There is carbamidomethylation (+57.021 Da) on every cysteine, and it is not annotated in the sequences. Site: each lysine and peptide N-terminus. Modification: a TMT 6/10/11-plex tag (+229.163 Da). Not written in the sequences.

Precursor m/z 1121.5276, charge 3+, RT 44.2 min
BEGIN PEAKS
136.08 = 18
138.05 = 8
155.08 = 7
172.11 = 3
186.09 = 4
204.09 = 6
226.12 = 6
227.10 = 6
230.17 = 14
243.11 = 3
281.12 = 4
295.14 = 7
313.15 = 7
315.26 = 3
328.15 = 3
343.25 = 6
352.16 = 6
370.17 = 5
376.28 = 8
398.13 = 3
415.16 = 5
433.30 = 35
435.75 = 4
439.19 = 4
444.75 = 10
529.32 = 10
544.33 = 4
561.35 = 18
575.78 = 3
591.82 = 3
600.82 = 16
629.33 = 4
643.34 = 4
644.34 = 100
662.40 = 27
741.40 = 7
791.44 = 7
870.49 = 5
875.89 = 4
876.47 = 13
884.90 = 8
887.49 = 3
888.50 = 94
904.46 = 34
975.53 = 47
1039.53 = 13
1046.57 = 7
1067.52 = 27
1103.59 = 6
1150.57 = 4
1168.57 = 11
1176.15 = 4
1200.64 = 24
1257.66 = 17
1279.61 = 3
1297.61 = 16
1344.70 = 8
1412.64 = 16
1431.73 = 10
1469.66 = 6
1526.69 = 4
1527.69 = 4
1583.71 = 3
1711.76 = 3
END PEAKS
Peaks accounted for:
- y(1) +K, 376.28
- y(2) +G, 433.30
- y(3) +Q, 561.35
- y(4) +T, 662.40
- y(5) +E, 791.44
- y(6) +P, 888.50
- y(6)^2, 444.75
- y(7) +S, 975.53
- y(8) +A, 1046.57
- y(9) +G, 1103.59
- y(10) +P, 1200.64
- y(10)^2, 600.82
- y(11) +G, 1257.66
- y(11)^2, 629.33
- y(12) +S, 1344.70
- y(13) +S, 1431.73
- b(1) +L, 343.25
- b(3) +GE, 529.32
- b(4) +D, 644.34
- b(5) +P, 741.40
- b(6) +Y, 904.46
- b(7) +Y, 1067.52
- b(8) +T, 1168.57
- b(9) +E, 1297.61
- b(10) +N(deam), 1412.64
- b(11) +G, 1469.66
- b(12) +G, 1526.69
- b(13) +G, 1583.71
- b(14) +Q, 1711.76
- y(3)-17, 544.33
- y(6)-18, 870.49
- y(6)-18^2, 435.75
- y(10)-18^2, 591.82
- b(8)-18, 1150.57
- b(9)-18, 1279.61
- a(1), 315.26
- a(6), 876.47
- a(7), 1039.53
- int. GP, 155.08
- int. GQ, 186.09
- int. PGA, 226.12
- int. PE, 227.10
- int. GGQ, 243.11
- int. PGAS, 313.15
- int. PET, 328.15
- Imm-Y, 136.08
- intact tag, 230.17
- b(12) M+1, 1527.69
Peptide call: LGEDPYYTEN(deam)GGGQGYSSGPGASPETQGK (99%)
Monoisotopic mass: 3361.5628 Da | Cleavages seen: 26 of 28 | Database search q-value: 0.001 | Taxon: Mus musculus | Neutral mass: 3361.561 Da

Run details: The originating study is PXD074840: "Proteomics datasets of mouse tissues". The biological source of the sample is Mus musculus. Experimental condition: strain: C57BL/6N; sex: male and female mixed in TMT set. Cleavage enzyme: trypsin. MS/MS on Orbitrap Exploris 240, fragmentation by HCD.